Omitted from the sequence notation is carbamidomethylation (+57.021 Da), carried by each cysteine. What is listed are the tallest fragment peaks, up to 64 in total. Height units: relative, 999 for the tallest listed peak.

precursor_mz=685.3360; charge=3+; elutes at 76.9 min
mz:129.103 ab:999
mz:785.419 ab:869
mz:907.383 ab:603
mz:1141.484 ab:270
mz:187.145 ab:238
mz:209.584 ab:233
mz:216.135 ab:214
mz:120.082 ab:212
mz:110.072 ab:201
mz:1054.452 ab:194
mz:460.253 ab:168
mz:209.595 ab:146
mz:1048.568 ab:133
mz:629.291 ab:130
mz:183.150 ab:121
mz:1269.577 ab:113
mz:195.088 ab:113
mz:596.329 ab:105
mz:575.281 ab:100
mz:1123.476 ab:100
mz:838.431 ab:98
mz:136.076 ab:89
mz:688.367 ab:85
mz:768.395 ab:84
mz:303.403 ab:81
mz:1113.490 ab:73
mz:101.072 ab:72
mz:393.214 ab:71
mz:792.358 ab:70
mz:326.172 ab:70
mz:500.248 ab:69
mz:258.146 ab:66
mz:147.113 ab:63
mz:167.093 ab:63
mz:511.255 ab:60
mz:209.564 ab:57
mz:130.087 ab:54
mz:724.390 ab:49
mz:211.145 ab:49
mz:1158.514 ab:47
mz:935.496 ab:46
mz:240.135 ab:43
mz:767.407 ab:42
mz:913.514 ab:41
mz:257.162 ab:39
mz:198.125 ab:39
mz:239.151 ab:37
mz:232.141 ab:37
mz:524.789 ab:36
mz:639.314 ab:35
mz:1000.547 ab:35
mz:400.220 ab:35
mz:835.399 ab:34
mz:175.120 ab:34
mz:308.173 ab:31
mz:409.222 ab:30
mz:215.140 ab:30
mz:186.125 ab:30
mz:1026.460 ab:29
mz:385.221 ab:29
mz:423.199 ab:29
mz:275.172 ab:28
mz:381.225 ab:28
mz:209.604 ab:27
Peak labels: Q immonium (101.072) | F immonium (120.082) | y1-H2O+ (129.103) | y1-NH3+ (130.087) | Y immonium (136.076) | y1+ (147.113) | int. PL-CO (183.150) | int. SK-H2O (198.125) | int. PL (211.145) | int. SK (216.135) | b2-NH3+ (239.151) | y2-H2O+ (257.162) | y2-NH3+ (258.146) | y2+ (275.172) | int. PLD (326.172) | b3+ (385.221) | y7++ (393.214) | y4+ (460.253) | b4+ (500.248) | int. PLDGQ (511.255) | y5+ (575.281) | b5+ (629.291) | int. PLDGQQ (639.314) | y6+ (688.367) | y7-H2O+ (767.407) | y7-NH3+ (768.395) | y7+ (785.419) | b6+ (792.358) | y14++ (835.399) | b7+ (907.383) | y8+ (913.514) | y9+ (1000.547) | a8+ (1026.460) | b8+ (1054.452) | a9+ (1113.490) | b9-H2O+ (1123.476) | b9+ (1141.484) | b10+ (1269.577)
Top hit: VREDEYDFSKPLDGQQK
ID confidence: secure, 99%
Modifications: none
Formula: C89H136N24O32
Share of listed intensity explained: 73%
Protein: Succinate dehydrogenase [ubiquinone] flavoprotein subunit, mitochondrial (SdhA, Q94523)
Position in protein: 597-613
Observed mass: 2052.986 Da
Order taken from the database: V1-E3, G14-Q15

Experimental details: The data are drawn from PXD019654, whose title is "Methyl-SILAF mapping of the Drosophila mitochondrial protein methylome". Species: Drosophila melanogaster. Digest: trypsin. The technique used to fragment the peptides was HCD.